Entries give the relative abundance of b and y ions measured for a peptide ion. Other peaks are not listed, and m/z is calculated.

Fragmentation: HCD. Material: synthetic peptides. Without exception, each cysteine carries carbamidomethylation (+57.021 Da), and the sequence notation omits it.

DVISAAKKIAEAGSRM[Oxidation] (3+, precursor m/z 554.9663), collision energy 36
166.053   100 (y1)
205.097   2 (y3²⁺)
215.103   54 (b2)
269.126   2 (y5²⁺)
322.154   6 (y2)
328.187   9 (b3)
343.198   9 (b7²⁺)
409.186   3 (y3)
415.219   3 (b4)
466.208   12 (y4)
489.755   6 (y9²⁺)
537.245   18 (y5)
553.803   8 (y10²⁺)
589.322   12 (y11²⁺)
624.840   20 (y12²⁺)
627.856   4 (b13²⁺)
666.288   13 (y6)
668.356   59 (y13²⁺)
685.388   3 (b7)
724.898   35 (y14²⁺)
737.325   19 (y7)
850.409   10 (y8)
978.504   6 (y9)

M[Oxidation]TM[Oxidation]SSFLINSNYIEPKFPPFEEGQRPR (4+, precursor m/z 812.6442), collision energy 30
175.119   13 (y1)
249.090   23 (b2)
272.172   10 (y2)
307.180   4 (y5²⁺)
371.701   5 (y6²⁺)
396.126   11 (b3)
528.948   5 (y13³⁺)
558.283   6 (y9²⁺)
606.810   51 (y10²⁺)
613.353   5 (y5)
664.011   3 (y16³⁺)
680.344   20 (y11²⁺)
702.025   6 (y17³⁺)
731.036   8 (y18³⁺)
742.395   7 (y6)
744.391   8 (y12²⁺)
769.050   8 (y19³⁺)
792.918   100 (y13²⁺)
806.745   13 (y20³⁺)
830.342   5 (b7)
844.440   6 (y21³⁺)
857.439   36 (y14²⁺)
893.462   4 (y22³⁺)
913.981   33 (y15²⁺)
922.473   4 (y23³⁺)
943.426   3 (b8)
951.484   9 (y24³⁺)
995.513   23 (y16²⁺)
1052.534   14 (y17²⁺)
1096.050   23 (y18²⁺)
1153.072   37 (y19²⁺)
1209.614   21 (y20²⁺)
1212.612   8 (y10)
1266.156   10 (y21²⁺)
1339.690   5 (y22²⁺)
1426.722   3 (y24²⁺)

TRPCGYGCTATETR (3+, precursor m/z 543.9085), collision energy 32
175.119   10 (y1)
253.632   4 (y4²⁺)
258.156   31 (b2)
276.167   44 (y2)
286.634   8 (b5²⁺)
289.151   1 (y5²⁺)
339.674   1 (y6²⁺)
355.209   1 (b3)
368.166   12 (b6²⁺)
396.677   25 (b7²⁺)
405.209   23 (y3)
419.690   5 (y7²⁺)
476.692   13 (b8²⁺)
506.257   100 (y4)
515.240   12 (b4)
527.216   5 (b9²⁺)
562.734   3 (b10²⁺)
572.261   54 (b5)
577.294   84 (y5)
638.258   1 (y11²⁺)
677.779   1 (b12²⁺)
678.342   80 (y6)
686.785   6 (y12²⁺)
735.324   34 (b6)
764.835   1 (y13²⁺)
792.346   57 (b7)
838.372   18 (y7)
895.394   27 (y8)
952.376   13 (b8)
1053.424   3 (b9)
1058.457   1 (y9)
1115.479   4 (y10)
1124.461   2 (b10)
1275.509   2 (y11)

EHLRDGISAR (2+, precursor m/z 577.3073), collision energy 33
175.119   37 (y1)
267.109   19 (b2)
380.193   9 (b3)
444.257   9 (y8²⁺)
446.272   7 (y4)
503.294   59 (y5)
512.786   100 (y9²⁺)
536.294   7 (b4)
618.321   22 (y6)
651.321   38 (b5)
979.496   20 (b9)

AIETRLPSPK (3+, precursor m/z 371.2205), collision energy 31
147.113   24 (y1)
185.128   16 (b2)
244.166   100 (y2)
331.198   11 (y3)
399.745   41 (y7²⁺)
428.250   12 (y4)
464.267   94 (y8²⁺)
483.274   5 (b9²⁺)
520.809   20 (y9²⁺)
541.334   5 (y5)
571.320   2 (b5)
697.436   5 (y6)
798.483   20 (y7)
927.526   10 (y8)

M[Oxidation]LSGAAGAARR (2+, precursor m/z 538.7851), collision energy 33
175.119   93 (y1)
261.127   52 (b2)
348.159   19 (b3)
365.209   9 (y8²⁺)
408.725   71 (y9²⁺)
465.267   17 (y10²⁺)
476.217   11 (b5)
601.353   28 (y6)
729.411   26 (y8)
816.443   100 (y9)
902.451   21 (b10)

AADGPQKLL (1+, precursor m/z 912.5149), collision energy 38
143.081   63 (b2)
258.108   20 (b3)
315.130   100 (b4)
373.281   79 (y3)
412.183   23 (b5)
540.241   44 (b6)
598.392   24 (y5)
668.336   35 (b7)
781.420   71 (b8)

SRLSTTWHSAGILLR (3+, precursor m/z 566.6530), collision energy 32
175.119   13 (y1)
244.140   3 (b2)
288.203   2 (y2)
433.764   19 (y8²⁺)
485.249   20 (b8²⁺)
528.765   19 (b9²⁺)
545.304   3 (b5)
564.283   4 (b10²⁺)
571.393   18 (y5)
592.794   9 (b11²⁺)
642.430   38 (y6)
646.352   25 (b6)
649.336   22 (b12²⁺)
729.462   100 (y7)
762.420   28 (b14²⁺)
832.431   49 (b7)
866.521   16 (y8)

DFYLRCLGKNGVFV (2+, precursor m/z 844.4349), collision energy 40
118.086   17 (y1)
263.103   100 (b2)
265.155   75 (y2)
426.166   34 (b3)
634.316   15 (b10²⁺)
662.827   29 (b11²⁺)
695.351   55 (b5)
712.361   18 (b12²⁺)
855.382   35 (b6)
968.466   28 (b7)
1025.487   78 (b8)
1153.582   39 (b9)
1324.647   14 (b11)

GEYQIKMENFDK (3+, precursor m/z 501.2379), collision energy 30
147.113   23 (y1)
187.071   42 (b2)
262.140   16 (y2)
350.135   3 (b3)
392.171   1 (y6²⁺)
409.208   10 (y3)
456.218   23 (y7²⁺)
490.231   1 (b8²⁺)
512.760   22 (y8²⁺)
523.251   14 (y4)
576.790   15 (y9²⁺)
652.294   19 (y5)
658.321   100 (y10²⁺)
722.842   1 (y11²⁺)
783.334   44 (y6)
911.429   33 (y7)
1024.513   31 (y8)

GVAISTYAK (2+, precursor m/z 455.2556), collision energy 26
147.113   5 (y1)
157.097   47 (b2)
218.150   7 (y2)
228.134   37 (b3)
341.218   3 (b4)
341.692   1 (y6²⁺)
381.213   8 (y3)
428.250   2 (b5)
482.261   15 (y4)
569.293   70 (y5)
682.377   33 (y6)
753.414   100 (y7)

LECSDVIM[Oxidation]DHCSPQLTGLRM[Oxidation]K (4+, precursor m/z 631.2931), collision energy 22
147.113   1 (y1)
243.134   32 (b2)
361.205   1 (y6²⁺)
403.165   6 (b3)
481.911   1 (y12³⁺)
490.197   1 (b4)
520.254   1 (y13³⁺)
530.303   1 (y9²⁺)
569.265   2 (y14³⁺)
605.224   1 (b5)
606.960   4 (y15³⁺)
620.355   1 (y5)
639.983   5 (y16³⁺)
653.834   1 (y11²⁺)
678.325   7 (y17³⁺)
704.292   1 (b6)
707.336   22 (y18³⁺)
721.403   2 (y6)
722.363   1 (y12²⁺)
732.284   1 (b12²⁺)
760.680   100 (y19³⁺)
779.877   1 (y13²⁺)
803.694   13 (y20³⁺)
817.376   1 (b7)
834.487   1 (y7)
844.839   1 (b14²⁺)
853.395   2 (y14²⁺)
901.381   1 (b15²⁺)
909.937   2 (y15²⁺)
959.471   1 (y16²⁺)
1016.984   1 (y17²⁺)
1060.500   1 (y18²⁺)

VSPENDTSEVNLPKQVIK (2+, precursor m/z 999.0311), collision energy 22
359.265   2 (y3)
712.472   15 (y6)
792.933   3 (y14²⁺)
869.436   3 (b16²⁺)
905.981   100 (y16²⁺)
925.978   6 (b17²⁺)
939.599   7 (y8)
949.497   7 (y17²⁺)
1038.667   3 (y9)
1058.464   3 (b10)
1167.710   2 (y10)
1254.742   3 (y11)
1285.591   9 (b12)
1355.789   3 (y12)